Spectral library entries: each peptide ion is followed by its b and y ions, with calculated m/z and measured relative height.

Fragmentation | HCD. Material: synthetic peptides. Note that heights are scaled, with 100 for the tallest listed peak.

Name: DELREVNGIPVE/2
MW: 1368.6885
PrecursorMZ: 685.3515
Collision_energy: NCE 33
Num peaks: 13
148.060 7 y(1)
245.077 4 b(2)
247.129 21 y(2)
344.182 100 y(3)
358.161 1 b(3)
457.222 3 b(8)(2+)
514.262 2 b(4)
643.305 2 b(5)
742.373 3 b(6)
856.416 4 b(7)
913.437 54 b(8)
1026.521 81 b(9)
1222.643 1 b(11)

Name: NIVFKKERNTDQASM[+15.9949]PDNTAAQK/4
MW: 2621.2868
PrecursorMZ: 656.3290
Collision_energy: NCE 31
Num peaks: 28
147.113 7 y(1)
228.134 30 b(2)
275.171 5 y(2)
327.203 15 b(3)
346.208 10 y(3)
417.246 11 y(4)
422.712 43 y(8)(2+)
449.246 1 b(11)(3+)
474.271 1 b(4)
491.932 3 b(12)(3+)
496.229 4 y(9)(2+)
515.611 2 b(13)(3+)
518.293 10 y(5)
544.622 3 b(14)(3+)
593.633 2 b(15)(3+)
632.336 23 y(6)
673.365 13 b(11)(2+)
736.023 1 b(19)(3+)
737.394 21 b(12)(2+)
747.363 12 y(7)
772.913 30 b(13)(2+)
799.061 2 y(21)(3+)
816.429 27 b(14)(2+)
844.416 100 y(8)
889.946 15 b(15)(2+)
991.451 3 y(9)
995.986 2 b(17)(2+)
1345.722 1 b(11)

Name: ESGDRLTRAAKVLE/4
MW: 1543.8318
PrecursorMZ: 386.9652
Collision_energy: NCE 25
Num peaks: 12
148.060 13 y(1)
217.082 1 b(2)
261.145 4 y(2)
386.244 7 y(10)(3+)
393.745 1 y(7)(2+)
424.586 14 y(11)(3+)
443.593 100 y(12)(3+)
444.269 25 y(8)(2+)
466.600 13 b(13)(3+)
472.604 69 y(13)(3+)
500.811 3 y(9)(2+)
630.382 1 y(6)

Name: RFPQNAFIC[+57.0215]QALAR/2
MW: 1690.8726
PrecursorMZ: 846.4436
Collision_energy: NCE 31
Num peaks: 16
175.119 100 y(1)
304.177 38 b(2)
487.764 21 b(8)(2+)
631.809 17 b(10)(2+)
667.327 51 b(11)(2+)
694.859 14 y(12)(2+)
831.451 12 y(7)
861.437 40 b(7)
974.521 42 b(8)
1049.556 12 y(9)
1134.551 15 b(9)
1262.610 12 b(10)
1333.647 21 b(11)
1388.710 54 y(12)
1517.768 21 b(13)
1535.779 45 y(13)

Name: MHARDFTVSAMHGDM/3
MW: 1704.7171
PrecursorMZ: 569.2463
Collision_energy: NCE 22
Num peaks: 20
150.058 35 y(1)
269.107 46 b(2)
374.641 17 y(7)(2+)
379.674 9 b(6)(2+)
424.175 17 y(8)(2+)
430.198 82 b(7)(2+)
459.166 21 y(4)
479.732 55 b(8)(2+)
523.248 37 b(9)(2+)
558.766 21 b(10)(2+)
590.206 13 y(5)
624.287 8 b(11)(2+)
661.243 13 y(6)
692.816 12 b(12)(2+)
719.316 100 y(13)(2+)
748.275 80 y(7)
758.340 9 b(6)
787.846 46 y(14)(2+)
847.344 26 y(8)
859.388 25 b(7)

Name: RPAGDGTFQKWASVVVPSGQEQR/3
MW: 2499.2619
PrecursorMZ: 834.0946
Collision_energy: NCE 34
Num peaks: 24
175.119 13 y(1)
254.161 1 b(2)
303.178 8 y(2)
401.196 3 y(7)(2+)
401.696 2 b(8)(2+)
432.220 1 y(3)
497.247 8 b(5)
622.812 5 b(11)(2+)
655.316 7 b(7)
658.331 5 b(12)(2+)
701.847 2 b(13)(2+)
704.332 3 y(6)
751.381 4 b(14)(2+)
800.915 2 b(15)(2+)
801.385 40 y(7)
802.384 100 b(8)
900.453 15 y(8)
930.443 22 b(9)
999.522 20 y(9)
1058.538 7 b(10)
1098.590 5 y(10)
1185.622 12 y(11)
1256.659 10 y(12)
1442.739 5 y(13)

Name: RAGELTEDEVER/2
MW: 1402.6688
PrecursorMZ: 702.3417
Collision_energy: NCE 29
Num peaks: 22
175.119 57 y(1)
228.146 3 b(2)
304.162 3 y(2)
403.230 24 y(3)
414.210 15 b(4)
436.709 2 b(8)(2+)
501.230 5 b(9)(2+)
527.294 4 b(5)
532.273 77 y(4)
550.765 7 b(10)(2+)
628.341 3 b(6)
647.299 19 y(5)
757.384 22 b(7)
776.342 4 y(6)
872.411 100 b(8)
877.390 11 y(7)
990.474 21 y(8)
1001.453 54 b(9)
1100.522 24 b(10)
1176.538 15 y(10)
1229.564 56 b(11)
1247.575 32 y(11)